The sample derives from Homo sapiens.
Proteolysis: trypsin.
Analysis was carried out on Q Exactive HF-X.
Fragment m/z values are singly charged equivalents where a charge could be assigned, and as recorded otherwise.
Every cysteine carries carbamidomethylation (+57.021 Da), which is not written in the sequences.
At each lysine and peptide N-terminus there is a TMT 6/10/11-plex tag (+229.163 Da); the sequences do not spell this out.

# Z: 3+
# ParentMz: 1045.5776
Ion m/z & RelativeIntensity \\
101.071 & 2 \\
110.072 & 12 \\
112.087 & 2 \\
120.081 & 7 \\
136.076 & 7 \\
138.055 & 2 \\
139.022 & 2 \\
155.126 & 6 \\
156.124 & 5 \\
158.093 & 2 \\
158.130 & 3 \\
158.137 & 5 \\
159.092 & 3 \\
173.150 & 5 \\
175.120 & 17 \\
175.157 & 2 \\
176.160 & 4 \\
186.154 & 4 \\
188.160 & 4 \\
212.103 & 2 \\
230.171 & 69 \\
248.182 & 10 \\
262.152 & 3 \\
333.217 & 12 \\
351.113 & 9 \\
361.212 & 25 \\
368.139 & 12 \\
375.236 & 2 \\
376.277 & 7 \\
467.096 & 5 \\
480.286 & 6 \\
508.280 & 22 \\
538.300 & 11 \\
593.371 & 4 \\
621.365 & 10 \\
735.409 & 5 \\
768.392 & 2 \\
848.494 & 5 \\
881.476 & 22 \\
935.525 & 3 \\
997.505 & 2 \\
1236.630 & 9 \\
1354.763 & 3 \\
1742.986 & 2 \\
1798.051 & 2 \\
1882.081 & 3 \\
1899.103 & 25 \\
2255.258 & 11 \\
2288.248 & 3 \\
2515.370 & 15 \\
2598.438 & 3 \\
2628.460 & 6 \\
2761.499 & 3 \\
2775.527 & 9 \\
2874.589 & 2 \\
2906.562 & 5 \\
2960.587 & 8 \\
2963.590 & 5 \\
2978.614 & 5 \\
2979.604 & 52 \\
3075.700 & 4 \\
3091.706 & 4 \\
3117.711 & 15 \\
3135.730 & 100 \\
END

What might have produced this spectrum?
MFIGGLSWDTSKKDLTEYLSR
Est. probability: 0.99
Close rivals: nothing close

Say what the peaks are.
R-NH3 immonium = 112.087 | F immonium = 120.081 | Y immonium = 136.076 | y(1)-NH3 = 158.093 | W immonium = 159.092 | y(1) = 175.120 | cleaved tag = 230.171 | y(2) = 262.152 | a(1) = 333.217 | b(1) = 361.212 | y(3) = 375.236 | a(2) = 480.286 | b(2) = 508.280 | y(4) = 538.300 | a(3) = 593.371 | b(3) = 621.365 | b(5) = 735.409 | y(6) = 768.392 | b(6) = 848.494 | y(7) = 881.476 | b(7) = 935.525 | b(9) = 1236.630 | y(11) = 1798.051 | y(12)-NH3 = 1882.081 | y(12) = 1899.103